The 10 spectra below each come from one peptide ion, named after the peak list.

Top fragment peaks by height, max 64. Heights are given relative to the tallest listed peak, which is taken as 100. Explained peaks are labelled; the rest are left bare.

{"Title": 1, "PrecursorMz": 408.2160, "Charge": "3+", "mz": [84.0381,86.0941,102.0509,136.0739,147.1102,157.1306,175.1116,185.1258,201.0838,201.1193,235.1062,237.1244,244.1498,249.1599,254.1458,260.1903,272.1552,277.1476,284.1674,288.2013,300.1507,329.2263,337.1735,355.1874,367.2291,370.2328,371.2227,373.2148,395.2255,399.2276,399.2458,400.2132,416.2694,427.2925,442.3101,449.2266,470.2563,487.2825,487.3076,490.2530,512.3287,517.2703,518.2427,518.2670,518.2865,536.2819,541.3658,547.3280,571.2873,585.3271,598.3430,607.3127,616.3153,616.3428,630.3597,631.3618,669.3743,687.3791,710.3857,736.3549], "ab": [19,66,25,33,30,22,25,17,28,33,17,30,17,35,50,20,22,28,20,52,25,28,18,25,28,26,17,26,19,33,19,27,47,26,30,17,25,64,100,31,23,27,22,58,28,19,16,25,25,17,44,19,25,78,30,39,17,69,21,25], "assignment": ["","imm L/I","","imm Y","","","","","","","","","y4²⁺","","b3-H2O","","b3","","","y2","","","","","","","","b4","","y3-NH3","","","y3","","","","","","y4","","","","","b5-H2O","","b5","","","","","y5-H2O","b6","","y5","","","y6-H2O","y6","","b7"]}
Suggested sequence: ASLTYAEAQLR (prob. 0.99)

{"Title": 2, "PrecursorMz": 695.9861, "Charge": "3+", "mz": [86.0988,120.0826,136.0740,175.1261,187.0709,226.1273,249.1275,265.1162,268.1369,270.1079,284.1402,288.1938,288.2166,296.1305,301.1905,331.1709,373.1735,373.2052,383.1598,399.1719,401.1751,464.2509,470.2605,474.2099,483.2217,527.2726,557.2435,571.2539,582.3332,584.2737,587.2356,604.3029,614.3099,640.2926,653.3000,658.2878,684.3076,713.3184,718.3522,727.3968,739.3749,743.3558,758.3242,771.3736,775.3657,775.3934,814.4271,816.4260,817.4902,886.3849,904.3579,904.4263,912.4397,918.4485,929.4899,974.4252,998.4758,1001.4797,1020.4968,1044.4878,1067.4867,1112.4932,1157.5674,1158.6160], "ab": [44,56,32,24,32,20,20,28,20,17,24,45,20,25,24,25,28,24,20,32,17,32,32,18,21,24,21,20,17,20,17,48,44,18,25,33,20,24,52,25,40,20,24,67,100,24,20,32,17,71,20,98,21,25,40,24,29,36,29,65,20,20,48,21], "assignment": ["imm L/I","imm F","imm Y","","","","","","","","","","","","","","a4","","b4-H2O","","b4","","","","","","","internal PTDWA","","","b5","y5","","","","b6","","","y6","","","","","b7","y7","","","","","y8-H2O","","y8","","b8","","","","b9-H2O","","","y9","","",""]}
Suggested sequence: SPTDWALFTYEGNSNDIR (prob. 0.99)

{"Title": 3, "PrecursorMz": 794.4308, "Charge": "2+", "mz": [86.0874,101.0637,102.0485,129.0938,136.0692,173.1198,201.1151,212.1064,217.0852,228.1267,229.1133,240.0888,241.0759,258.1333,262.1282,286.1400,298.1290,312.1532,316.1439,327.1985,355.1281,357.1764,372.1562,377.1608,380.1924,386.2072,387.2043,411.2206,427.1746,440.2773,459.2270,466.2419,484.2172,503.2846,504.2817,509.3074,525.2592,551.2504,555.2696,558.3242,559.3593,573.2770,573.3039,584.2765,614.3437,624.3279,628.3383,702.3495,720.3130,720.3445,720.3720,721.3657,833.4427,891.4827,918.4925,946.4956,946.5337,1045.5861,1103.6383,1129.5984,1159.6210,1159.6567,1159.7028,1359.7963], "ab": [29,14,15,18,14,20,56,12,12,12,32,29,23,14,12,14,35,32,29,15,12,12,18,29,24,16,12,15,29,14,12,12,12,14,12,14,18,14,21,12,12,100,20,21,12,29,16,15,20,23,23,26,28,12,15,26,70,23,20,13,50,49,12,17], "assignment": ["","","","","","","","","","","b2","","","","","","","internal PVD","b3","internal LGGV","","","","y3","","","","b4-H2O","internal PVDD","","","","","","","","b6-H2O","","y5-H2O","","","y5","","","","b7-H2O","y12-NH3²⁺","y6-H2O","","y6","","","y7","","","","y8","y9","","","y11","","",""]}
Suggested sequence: DLSLGGVLLFPVDDK (prob. 0.99)

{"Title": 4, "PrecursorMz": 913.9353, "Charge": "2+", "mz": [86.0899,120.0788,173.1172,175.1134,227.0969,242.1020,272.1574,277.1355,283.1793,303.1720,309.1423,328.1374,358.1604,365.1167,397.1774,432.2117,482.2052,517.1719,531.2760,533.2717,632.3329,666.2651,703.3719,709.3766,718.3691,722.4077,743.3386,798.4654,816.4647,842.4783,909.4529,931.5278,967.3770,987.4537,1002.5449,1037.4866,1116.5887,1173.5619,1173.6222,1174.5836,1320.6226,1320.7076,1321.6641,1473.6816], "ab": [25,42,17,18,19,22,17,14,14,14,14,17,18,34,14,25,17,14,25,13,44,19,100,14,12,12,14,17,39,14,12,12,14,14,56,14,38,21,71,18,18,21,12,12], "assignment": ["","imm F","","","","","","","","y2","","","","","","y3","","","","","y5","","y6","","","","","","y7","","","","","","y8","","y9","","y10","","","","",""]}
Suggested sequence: AAFGC(+57.02)FGNWLATVEQR (prob. 0.99)

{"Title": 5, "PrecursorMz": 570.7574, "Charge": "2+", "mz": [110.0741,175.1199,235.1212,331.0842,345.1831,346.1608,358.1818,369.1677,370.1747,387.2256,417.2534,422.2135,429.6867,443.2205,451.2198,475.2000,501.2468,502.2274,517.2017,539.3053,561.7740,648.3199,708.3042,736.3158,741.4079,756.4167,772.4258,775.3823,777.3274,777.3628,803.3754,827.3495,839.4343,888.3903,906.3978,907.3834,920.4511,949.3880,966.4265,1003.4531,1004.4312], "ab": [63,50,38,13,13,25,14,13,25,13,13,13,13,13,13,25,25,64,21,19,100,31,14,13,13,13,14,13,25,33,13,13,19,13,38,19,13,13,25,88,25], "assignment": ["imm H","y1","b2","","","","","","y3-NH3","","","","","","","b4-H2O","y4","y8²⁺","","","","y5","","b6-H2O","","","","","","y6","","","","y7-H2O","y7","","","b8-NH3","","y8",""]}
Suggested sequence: HPEEFNPDR (prob. 0.99)

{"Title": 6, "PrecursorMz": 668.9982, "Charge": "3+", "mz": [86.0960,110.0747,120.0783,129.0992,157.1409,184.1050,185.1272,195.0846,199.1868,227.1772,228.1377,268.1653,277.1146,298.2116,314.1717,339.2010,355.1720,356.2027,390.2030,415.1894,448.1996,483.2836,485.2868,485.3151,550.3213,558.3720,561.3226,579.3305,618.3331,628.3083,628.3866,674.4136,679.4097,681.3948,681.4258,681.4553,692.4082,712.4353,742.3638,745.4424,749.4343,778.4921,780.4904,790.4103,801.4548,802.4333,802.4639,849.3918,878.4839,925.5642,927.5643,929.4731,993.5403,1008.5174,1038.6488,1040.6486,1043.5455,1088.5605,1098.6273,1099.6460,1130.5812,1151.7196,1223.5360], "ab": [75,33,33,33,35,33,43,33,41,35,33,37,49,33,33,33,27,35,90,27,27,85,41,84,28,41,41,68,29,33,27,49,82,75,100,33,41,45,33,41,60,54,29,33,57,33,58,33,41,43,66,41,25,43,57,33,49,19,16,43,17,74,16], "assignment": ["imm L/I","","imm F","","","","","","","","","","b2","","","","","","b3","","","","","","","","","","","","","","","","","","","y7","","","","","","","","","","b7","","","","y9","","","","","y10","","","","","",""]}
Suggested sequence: FELLGC(+57.02)ELNGC(+57.02)ANPLGLK (prob. 0.90)

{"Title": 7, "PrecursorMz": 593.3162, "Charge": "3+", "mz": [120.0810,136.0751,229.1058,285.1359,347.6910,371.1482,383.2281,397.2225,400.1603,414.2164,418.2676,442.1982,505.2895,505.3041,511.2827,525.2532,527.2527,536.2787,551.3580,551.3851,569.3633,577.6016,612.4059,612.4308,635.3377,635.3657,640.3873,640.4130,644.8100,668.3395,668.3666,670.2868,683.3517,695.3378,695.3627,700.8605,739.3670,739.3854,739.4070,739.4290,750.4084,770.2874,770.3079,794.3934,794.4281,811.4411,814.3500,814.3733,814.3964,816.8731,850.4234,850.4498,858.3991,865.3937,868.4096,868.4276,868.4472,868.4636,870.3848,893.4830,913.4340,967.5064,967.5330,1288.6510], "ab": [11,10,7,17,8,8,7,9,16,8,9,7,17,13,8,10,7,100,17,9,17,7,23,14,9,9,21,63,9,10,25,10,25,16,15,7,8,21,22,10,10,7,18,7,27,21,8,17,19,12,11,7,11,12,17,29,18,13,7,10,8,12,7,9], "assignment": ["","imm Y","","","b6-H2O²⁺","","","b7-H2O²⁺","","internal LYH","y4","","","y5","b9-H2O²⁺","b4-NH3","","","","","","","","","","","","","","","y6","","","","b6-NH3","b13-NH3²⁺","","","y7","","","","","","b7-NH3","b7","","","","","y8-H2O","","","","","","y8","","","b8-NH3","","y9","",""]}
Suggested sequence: QLYHLGVVEAYSGLTK (prob. 0.90)

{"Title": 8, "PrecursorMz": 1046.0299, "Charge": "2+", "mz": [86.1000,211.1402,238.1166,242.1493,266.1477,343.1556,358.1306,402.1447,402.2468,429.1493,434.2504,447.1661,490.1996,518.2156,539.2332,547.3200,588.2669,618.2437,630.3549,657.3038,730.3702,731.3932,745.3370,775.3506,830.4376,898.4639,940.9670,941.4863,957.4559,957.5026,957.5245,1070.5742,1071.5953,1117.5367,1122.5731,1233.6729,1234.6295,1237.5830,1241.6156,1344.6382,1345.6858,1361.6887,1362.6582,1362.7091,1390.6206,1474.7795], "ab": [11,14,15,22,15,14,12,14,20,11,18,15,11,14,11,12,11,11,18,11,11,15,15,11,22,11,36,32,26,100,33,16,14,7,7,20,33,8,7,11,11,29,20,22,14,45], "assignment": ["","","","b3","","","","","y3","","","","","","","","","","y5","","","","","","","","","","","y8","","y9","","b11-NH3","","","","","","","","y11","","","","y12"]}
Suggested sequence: VAASC(+57.02)GAIQYIPTELDQVR (prob. 0.90)

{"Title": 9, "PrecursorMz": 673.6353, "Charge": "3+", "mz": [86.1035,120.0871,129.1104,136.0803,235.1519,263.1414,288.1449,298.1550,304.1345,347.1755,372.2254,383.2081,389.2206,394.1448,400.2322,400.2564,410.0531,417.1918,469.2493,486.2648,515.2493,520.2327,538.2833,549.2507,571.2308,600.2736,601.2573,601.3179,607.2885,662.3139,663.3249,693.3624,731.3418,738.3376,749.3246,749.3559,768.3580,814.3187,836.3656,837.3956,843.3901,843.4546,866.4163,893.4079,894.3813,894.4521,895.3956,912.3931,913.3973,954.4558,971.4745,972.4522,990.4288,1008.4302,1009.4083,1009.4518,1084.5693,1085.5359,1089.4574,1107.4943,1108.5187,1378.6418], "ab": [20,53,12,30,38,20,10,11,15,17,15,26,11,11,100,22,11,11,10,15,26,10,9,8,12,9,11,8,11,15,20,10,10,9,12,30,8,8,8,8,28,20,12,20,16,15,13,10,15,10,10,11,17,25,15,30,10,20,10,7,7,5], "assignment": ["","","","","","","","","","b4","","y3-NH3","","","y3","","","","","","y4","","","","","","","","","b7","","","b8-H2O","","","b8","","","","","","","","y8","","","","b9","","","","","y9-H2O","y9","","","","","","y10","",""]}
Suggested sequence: AAFGISDSYVDGSSFDPQR (prob. 0.90)

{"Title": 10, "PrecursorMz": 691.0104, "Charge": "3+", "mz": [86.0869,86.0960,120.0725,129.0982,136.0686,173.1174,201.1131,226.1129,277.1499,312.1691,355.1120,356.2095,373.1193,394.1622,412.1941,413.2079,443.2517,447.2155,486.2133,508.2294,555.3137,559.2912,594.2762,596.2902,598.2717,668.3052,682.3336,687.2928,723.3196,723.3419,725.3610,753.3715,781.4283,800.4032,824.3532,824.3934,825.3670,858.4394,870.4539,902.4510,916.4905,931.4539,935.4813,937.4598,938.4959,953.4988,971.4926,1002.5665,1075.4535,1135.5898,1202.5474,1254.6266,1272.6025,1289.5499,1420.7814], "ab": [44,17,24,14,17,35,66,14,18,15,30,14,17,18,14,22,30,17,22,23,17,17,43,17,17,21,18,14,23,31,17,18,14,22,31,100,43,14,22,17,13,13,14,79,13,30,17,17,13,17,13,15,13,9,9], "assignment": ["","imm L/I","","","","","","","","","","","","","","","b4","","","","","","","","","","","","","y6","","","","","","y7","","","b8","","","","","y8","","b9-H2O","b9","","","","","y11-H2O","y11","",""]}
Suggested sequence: SLLEQDLATYITEC(+57.02)SSLK (prob. 0.90)

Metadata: The sample was obtained from Homo sapiens. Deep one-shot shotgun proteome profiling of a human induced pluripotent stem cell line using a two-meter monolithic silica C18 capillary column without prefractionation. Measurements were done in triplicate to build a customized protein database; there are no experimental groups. Tryptic digest of 4 µg cell lysate injected directly onto a 2 m, 100 µm i.d. monolithic silica C18 capillary column; 8 h gradient at 500 nL/min; TripleTOF 5600; triplicate measurements. The proteins underwent trypsin digestion. Spectra from TripleTOF 5600.